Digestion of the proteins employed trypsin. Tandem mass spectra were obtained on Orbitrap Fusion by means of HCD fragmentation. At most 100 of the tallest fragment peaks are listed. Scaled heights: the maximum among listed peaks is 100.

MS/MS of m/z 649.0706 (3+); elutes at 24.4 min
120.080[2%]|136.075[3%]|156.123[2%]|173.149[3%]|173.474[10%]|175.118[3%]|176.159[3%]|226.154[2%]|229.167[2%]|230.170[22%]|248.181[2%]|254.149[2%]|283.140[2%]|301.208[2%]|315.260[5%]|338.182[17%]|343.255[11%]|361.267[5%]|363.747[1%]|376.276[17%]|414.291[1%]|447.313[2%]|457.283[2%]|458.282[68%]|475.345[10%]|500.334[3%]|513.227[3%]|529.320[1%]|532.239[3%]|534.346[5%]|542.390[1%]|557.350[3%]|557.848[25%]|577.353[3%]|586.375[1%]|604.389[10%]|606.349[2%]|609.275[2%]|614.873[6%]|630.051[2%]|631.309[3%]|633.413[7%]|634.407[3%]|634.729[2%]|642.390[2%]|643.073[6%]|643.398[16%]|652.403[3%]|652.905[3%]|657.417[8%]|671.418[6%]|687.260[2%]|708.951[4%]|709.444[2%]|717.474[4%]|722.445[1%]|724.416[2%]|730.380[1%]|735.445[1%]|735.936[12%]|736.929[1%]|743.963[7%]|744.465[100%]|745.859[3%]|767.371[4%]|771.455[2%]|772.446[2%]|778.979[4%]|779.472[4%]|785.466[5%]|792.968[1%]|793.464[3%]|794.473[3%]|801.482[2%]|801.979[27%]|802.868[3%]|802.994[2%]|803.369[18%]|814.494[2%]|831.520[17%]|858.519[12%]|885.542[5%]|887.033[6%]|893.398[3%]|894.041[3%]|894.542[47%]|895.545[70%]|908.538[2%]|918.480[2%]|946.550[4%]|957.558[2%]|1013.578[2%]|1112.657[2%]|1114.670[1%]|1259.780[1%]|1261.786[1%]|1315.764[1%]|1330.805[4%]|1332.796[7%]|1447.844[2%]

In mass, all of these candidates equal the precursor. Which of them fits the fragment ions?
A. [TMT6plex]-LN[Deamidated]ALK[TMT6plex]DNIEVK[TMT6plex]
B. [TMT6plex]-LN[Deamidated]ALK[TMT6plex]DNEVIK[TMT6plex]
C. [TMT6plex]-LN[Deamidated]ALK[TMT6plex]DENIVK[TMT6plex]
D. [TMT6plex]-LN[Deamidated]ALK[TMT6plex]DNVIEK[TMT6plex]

(A)
Matched b and y ions by option: 19 for A, 17 for B, 17 for C and 17 for D.

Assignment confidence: very high
Labelled peaks: 744.465 y9++, 458.282 b2+, 801.979 y10++, 557.848 b6++, 230.170 cleaved tag, 376.276 y1+, 831.520 y5+, 643.398 parent-NH3+++, 735.936 b9++, 343.255 b1+, 475.345 y2+, 604.389 y3+, 657.417 N[Deamidated]ALK[TMT6plex] internal, 671.418 b8++, 614.873 b7++, 643.073 parent-H2O+++, 315.260 a1+, 785.466 b10++, 946.550 y6+, 708.951 y8++, 717.474 y4+, 652.905 y7++ 13C, 793.464 y10-NH3++, 652.403 y7++, 500.334 b5++, 814.494 y5-NH3+, 606.349 b7-NH3++, 529.320 b3+, 792.968 y10-H2O++, 586.375 y3-H2O+, 542.390 ALK[TMT6plex] internal